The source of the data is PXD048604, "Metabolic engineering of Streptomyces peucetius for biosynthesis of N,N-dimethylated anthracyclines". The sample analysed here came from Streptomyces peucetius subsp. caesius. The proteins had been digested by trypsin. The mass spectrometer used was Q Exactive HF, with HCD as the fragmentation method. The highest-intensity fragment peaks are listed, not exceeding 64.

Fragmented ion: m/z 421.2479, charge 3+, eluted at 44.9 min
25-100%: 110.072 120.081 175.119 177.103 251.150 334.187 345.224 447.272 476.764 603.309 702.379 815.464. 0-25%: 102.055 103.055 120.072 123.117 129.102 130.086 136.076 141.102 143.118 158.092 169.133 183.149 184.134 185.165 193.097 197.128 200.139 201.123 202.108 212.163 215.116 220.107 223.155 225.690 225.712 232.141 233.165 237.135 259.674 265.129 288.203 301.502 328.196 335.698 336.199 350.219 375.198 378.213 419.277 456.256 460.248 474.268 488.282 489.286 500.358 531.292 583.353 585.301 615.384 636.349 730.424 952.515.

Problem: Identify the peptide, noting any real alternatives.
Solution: LPVHLVEELGR
Certainty: 99%
Other contenders: none

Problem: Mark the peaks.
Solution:
m/z 110.072: Imm-H
m/z 702.379: y6
m/z 175.119: y1
m/z 815.464: y7
m/z 603.309: y5
m/z 476.764: y8++
m/z 345.224: y3
m/z 334.187: internal PVH
m/z 251.150: internal HL
m/z 447.272: b4
m/z 232.141: y2
m/z 223.155: internal HL-CO
m/z 237.135: internal VH
m/z 169.133: internal PV-CO
m/z 474.268: y4
m/z 952.515: y8
m/z 158.092: y1-NH3
m/z 183.149: a2
m/z 350.219: internal VHL
m/z 419.277: a4
m/z 102.055: Imm-E
m/z 585.301: y5-H2O
m/z 197.128: internal PV
m/z 215.116: y2-NH3
m/z 456.256: y4-H2O
m/z 328.196: y3-NH3